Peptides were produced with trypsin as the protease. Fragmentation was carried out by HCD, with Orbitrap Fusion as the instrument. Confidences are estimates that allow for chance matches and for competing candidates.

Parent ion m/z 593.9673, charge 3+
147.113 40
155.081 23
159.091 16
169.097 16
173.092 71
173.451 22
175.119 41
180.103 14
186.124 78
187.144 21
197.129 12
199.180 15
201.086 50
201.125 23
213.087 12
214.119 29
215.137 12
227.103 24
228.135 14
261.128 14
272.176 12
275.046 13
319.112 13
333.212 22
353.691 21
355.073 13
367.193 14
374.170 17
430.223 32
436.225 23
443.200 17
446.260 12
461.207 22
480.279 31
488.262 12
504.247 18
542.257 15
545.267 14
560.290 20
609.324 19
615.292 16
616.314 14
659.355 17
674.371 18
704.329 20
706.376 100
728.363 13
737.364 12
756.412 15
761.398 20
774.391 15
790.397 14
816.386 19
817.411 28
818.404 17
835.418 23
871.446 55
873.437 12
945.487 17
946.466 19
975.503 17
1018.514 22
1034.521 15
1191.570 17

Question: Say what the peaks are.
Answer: 147.113 -> y1, 333.212 -> y3, 480.279 -> y4, 609.324 -> y5, 706.376 -> y6, 353.691 -> y6²⁺, 835.418 -> y7, 790.397 -> y13²⁺, 201.086 -> b2, 461.207 -> b4, 704.329 -> b6, 817.411 -> b7, 443.200 -> b4-H2O, 173.092 -> a2, 374.170 -> internal-PEF, 504.247 -> internal-IM(ox)KD

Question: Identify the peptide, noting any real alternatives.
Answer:
* AEIM(ox)KDLQEPEFSVK: 0.99

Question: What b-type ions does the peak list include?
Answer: b2, b4, b6 and b7.

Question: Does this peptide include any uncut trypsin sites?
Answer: Yes: after K5 (1 in all).